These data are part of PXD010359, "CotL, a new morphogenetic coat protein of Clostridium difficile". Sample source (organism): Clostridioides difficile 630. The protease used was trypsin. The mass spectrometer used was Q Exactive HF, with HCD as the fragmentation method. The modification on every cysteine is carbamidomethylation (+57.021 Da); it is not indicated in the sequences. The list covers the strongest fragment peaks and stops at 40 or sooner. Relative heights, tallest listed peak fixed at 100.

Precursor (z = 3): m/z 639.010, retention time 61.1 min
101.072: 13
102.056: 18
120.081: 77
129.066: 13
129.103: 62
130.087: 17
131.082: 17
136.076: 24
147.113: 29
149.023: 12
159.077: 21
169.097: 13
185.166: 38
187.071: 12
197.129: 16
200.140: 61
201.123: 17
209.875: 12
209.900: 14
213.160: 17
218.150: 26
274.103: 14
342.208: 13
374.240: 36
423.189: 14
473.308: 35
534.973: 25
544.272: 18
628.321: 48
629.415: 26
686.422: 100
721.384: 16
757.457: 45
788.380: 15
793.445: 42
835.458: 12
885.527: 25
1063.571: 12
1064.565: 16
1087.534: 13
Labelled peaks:
m/z 102.06: E immonium
m/z 129.10: y1-H2O
m/z 130.09: y1-NH3
m/z 131.08: a2
m/z 147.11: y1
m/z 159.08: b2
m/z 200.14: y2-H2O
m/z 201.12: y2-NH3
m/z 218.15: y2
m/z 274.10: SGE internal
m/z 374.24: y4
m/z 473.31: y5
m/z 544.27: b11 2+
m/z 686.42: y8
m/z 757.46: y9
m/z 788.38: b8
m/z 885.53: y11
m/z 1087.53: b11
Interpretation: ASGESIKDIEGAAGGVVGVAK, 99%
Modified residues: none | Calculated mass: 1914.0058 Da | Share of listed intensity explained: 54% | Cleavages seen: 10 of 20 | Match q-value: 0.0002 | Protein: Ribonucleoside-diphosphate reductase (nrdE, Q184I5) | Residues: 203-223 | Stretches of unproven order: A1-S2, G3-D8, I9-E10, G14-V16, G18-V19